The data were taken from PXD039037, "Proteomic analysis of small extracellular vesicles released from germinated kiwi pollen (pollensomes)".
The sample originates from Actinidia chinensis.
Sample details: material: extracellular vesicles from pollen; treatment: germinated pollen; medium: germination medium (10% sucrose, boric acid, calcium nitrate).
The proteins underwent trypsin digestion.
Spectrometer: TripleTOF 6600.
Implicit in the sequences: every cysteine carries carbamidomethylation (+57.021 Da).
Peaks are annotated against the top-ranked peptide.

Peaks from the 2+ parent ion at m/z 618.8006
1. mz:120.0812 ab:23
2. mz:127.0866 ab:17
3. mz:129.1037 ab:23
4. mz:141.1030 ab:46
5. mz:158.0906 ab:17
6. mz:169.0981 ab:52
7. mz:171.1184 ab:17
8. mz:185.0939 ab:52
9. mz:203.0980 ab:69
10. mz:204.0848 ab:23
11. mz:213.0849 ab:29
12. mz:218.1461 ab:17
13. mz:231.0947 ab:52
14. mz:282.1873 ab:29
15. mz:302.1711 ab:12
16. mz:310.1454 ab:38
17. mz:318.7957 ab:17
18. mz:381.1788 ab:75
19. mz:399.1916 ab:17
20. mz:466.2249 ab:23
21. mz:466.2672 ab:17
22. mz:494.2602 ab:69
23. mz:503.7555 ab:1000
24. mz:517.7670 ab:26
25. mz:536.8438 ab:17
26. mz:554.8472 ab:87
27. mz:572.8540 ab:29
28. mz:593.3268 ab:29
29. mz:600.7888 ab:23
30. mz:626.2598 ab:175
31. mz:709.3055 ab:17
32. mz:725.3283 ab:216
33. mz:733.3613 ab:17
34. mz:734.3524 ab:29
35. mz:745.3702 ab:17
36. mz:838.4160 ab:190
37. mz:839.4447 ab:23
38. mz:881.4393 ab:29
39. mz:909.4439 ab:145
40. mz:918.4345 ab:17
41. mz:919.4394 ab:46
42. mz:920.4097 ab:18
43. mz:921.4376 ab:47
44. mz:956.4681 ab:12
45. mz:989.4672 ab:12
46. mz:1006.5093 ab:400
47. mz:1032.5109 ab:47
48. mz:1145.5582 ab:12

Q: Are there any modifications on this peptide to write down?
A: No, none.

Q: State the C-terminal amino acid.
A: Lysine, written K.

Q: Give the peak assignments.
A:
* 466.2249 = y4
* 626.2598 = y5
* 725.3283 = y6
* 838.4160 = y7
* 909.4439 = y8
* 1006.5093 = y9
* 503.7555 = y9++
* 231.0947 = b2
* 399.1916 = b4
* 918.4345 = b8
* 129.1037 = y1-H2O
* 989.4672 = y9-NH3
* 213.0849 = b2-H2O
* 310.1454 = b3-H2O
* 381.1788 = b4-H2O
* 494.2602 = b5-H2O
* 593.3268 = b6-H2O
* 141.1030 = internal PA-CO
* 169.0981 = internal PA
* 120.0812 = Imm-F

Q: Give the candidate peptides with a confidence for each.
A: ETPALVCFGDK [99%]

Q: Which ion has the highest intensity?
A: That peak, m/z 503.7555, is y9++: the last 9 residues (PALVCFGDK), charge 2+.

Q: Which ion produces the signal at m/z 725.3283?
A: The ion observed at m/z 725.3283 is y6. It represents the last 6 residues (VCFGDK), charge 1+.